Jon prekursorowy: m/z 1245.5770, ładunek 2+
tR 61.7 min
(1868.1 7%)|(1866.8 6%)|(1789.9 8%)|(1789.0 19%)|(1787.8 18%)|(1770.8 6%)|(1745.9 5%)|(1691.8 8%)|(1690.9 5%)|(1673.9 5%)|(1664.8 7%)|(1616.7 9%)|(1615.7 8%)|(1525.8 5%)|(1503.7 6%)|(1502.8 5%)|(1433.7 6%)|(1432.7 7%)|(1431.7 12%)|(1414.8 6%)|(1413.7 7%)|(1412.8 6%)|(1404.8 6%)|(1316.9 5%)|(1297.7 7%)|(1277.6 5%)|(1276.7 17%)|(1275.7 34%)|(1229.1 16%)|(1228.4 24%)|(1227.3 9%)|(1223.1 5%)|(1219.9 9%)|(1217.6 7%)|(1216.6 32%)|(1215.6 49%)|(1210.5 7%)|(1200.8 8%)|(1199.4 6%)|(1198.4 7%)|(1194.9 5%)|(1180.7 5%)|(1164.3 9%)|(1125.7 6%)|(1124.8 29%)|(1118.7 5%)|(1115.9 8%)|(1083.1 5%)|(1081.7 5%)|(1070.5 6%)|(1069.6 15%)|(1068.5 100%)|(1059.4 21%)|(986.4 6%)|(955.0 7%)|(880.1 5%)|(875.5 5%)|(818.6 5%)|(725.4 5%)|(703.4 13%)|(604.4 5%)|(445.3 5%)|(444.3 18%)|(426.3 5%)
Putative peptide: NQLPEYGYLDSEALGDC(+57.02)VPSLK and a sodium ion in place of a proton (+21.982 Da), position not fixed by the fragments
Estimated probability: 0.90
Precursor neutral mass: 2489.139 Da
Fragment ions:
- 426.3: y4-H2O
- 444.3: y4
- 445.3: y4 isotope
- 703.4: y6
- 818.6: y7
- 875.5: y8
- 955.0: y17++
- 1059.4: y10
- 1124.8: y20++
- 1198.4: b10-NH3
- 1199.4: b10-NH3 isotope
- 1215.6: b10
- 1216.6: b10 isotope
- 1275.7: y12
- 1276.7: y12 isotope
- 1412.8: y13
- 1413.7: b12-H2O
- 1414.8: b12-H2O isotope
- 1431.7: b12
- 1432.7: b12 isotope
- 1502.8: b13
- 1503.7: b13 isotope
- 1525.8: y14
- 1615.7: b14
- 1616.7: b14 isotope
- 1745.9: y16
- 1770.8: b16-NH3
- 1787.8: b16
- 1789.0: b16 isotope

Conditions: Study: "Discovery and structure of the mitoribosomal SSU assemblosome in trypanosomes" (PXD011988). Organism(s): Trypanosoma brucei brucei TREU927. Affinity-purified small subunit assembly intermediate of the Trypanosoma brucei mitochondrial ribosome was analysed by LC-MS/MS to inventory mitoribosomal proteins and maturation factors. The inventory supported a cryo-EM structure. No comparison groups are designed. The proteins underwent trypsin digestion. Acquisition was done on LTQ Orbitrap Elite. The fragment scans are low resolution (about ±0.5 m/z).